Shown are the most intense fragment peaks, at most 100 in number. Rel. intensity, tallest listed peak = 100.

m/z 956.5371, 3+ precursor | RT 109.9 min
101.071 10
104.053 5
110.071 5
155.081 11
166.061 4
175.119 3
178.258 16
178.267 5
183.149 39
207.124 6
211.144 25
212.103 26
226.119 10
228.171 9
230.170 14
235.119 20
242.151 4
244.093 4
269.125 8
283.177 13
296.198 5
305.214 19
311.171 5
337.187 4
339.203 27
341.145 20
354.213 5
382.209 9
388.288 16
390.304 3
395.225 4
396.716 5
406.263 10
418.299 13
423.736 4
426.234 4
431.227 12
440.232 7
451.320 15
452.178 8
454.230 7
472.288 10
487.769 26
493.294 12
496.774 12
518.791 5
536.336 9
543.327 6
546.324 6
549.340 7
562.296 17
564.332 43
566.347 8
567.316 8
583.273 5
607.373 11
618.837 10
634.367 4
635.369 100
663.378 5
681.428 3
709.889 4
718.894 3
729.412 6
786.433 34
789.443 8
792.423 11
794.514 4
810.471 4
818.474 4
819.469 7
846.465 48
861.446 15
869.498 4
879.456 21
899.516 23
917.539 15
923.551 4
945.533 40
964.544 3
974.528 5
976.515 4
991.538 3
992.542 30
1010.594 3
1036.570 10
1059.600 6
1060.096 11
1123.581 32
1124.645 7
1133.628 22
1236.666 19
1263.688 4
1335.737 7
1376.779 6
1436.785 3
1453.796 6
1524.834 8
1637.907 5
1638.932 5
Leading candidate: [+304.2071]-LMNESLMLVTALNPHIGYDK[+304.2071]
P(correct): 90%
Precursor mass error: +10.9 ppm; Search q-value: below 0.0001; Measured neutral mass: 2866.589 Da; Stretches of unproven order: A11-N13
Fragment ions: y(1) 451.320, y(2) 566.347, y(3) 729.412, y(4) 786.433, y(5) 899.516, y(6) 1036.570, y(6)(2+) 518.791, y(7) 1133.628, y(7)(2+) 567.316, b(1) 418.299, b(2) 549.340, b(3) 663.378, b(4) 792.423, b(5) 879.456, b(6) 992.542, b(7) 1123.581, b(8) 1236.666, b(9) 1335.737, b(10) 1436.785, b(5)-H2O 861.446, b(6)-H2O 974.528, b(15)-NH3(2+) 976.515, a(1) 390.304, a(6) 964.544, imm. M 104.053, imm. H 110.071, cleaved tag 305.214

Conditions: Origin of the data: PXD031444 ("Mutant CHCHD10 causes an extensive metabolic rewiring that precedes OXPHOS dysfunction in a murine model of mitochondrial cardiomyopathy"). The sample derives from Mus musculus. Sample details: material: heart. Proteolysis was carried out with trypsin. Mass spectrometer: Orbitrap Fusion Lumos. Fragmentation method: HCD.